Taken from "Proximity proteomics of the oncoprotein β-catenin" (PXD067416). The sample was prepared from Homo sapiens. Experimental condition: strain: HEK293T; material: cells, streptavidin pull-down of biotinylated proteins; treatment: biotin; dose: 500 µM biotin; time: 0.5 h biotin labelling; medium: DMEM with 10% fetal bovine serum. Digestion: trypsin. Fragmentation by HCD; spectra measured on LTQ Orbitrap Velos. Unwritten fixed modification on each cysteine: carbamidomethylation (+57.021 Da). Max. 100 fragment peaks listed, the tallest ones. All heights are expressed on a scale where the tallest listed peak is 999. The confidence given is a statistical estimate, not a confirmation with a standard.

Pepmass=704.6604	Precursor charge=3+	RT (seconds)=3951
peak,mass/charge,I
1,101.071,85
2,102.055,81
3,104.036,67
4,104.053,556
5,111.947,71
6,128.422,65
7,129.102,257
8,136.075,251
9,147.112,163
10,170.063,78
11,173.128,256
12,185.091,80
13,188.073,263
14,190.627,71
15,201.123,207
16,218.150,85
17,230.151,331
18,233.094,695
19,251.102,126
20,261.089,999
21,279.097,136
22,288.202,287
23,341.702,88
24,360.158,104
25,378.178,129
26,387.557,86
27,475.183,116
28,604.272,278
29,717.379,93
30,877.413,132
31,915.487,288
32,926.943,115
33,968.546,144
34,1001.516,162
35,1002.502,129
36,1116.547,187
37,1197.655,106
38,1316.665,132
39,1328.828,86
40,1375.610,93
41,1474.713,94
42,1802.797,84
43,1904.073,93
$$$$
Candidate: MEVDYSATVDQRLPECAK, secure, 99%
Mods: only the fixed ones
Formula: C88H142N24O32S2
Mass error: -3.3 ppm
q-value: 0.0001
Protein: 26S proteasome non-ATPase regulatory subunit 12 (PSMD12, O00232)
Position in protein: 16-33
Taxon: Homo sapiens
Measured neutral mass: 2110.959 Da
Stretches of unproven order: M1-E2, S6-A7, T8-V9, Q11-L13, P14-E15
Matched peaks: 101.071 imm(Q); 102.055 imm(E); 104.053 imm(M); 129.102 y1-H2O; 136.075 imm(Y); 147.112 y1; 201.123 y2-NH3; 218.150 y2; 233.094 a2; 251.102 YS internal; 261.089 b2; 279.097 DY internal; 360.158 b3; 378.178 y3; 475.183 b4; 604.272 y5; 1001.516 y8; 1116.547 y9; 1316.665 y11; 1474.713 y13